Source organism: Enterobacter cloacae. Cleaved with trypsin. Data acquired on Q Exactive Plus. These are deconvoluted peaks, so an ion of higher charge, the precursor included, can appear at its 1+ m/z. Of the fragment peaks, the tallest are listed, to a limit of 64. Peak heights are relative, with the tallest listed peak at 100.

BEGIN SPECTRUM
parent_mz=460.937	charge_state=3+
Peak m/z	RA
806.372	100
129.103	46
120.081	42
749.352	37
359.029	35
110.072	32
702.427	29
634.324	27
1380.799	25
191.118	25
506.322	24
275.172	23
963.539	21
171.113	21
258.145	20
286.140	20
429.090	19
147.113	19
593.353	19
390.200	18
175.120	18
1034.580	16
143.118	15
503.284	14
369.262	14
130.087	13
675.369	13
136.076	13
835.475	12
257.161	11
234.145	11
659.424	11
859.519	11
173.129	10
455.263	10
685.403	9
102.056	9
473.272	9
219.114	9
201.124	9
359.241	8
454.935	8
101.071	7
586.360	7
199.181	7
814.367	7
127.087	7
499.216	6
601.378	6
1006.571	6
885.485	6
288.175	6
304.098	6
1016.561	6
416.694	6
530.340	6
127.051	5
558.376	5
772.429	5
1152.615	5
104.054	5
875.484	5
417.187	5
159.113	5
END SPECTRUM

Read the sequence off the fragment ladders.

Precursor m/z 460.937, charge 3+, neutral mass 1379.789 Da.

In the y series, reading runs from the C-terminus and begins at water plus a proton (19.018):
y1 147.113: +128.095 = K
y2 234.145: +87.032 = S
y? 675.369: +441.224 = an unresolved gap
y? 875.484: +200.115 = a gap that could be L/I + S, or T + V
Gap from the last y ion to MH+: 505.31 = an unresolved gap

b series from the N-terminal end, starting value H+ (1.007):
b? 369.262: +368.255 = an unresolved gap
b? 506.322: +137.060 = H
b? 593.353: +87.031 = S
b? 835.475: +242.122 = a gap that could be E + L/I, or K + N
b? 963.539: +128.064 = Q
b? 1034.580: +71.041 = A
The whole peptide (MH+ - H2O) lies 328.21 above the last b ion, matching an unresolved gap

Joining the ladders at b 593.353 and y 675.369: 113.08 = L/I
Joining the ladders at b 835.475 and y 675.369: 129.04 = E
Joining the ladders at b 1034.580 and y 234.145: 113.08 = L/I

What the steps support is (368.255 Da)HSLEQALSK; they leave the rest open. L stands for leucine or isoleucine, which have the same mass.

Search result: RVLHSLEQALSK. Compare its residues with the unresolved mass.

- RVL: calculated 368.254, observed 368.255
Its calculated mass is 1379.788 Da, and the precursor gives 1379.789.

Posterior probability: 99%
Fragment ions: 147.113 (y1) | 234.145 (y2) | 675.369 (y6) | 875.484 (y8) | 369.262 (b3) | 506.322 (b4) | 593.353 (b5) | 835.475 (b7) | 963.539 (b8) | 1034.580 (b9) | 129.103 (y1-H2O) | 130.087 (y1-NH3) | 201.124 (y4-NH3^2+) | 288.175 (b5-H2O^2+) | 473.272 (b8-H2O^2+) | 1016.561 (b9-H2O) | 454.935 (parent-H2O^3+) | 455.263 (parent-NH3^3+) | 1380.799 (parent) | 101.071 (imm(Q)) | 102.056 (imm(E)) | 110.072 (imm(H))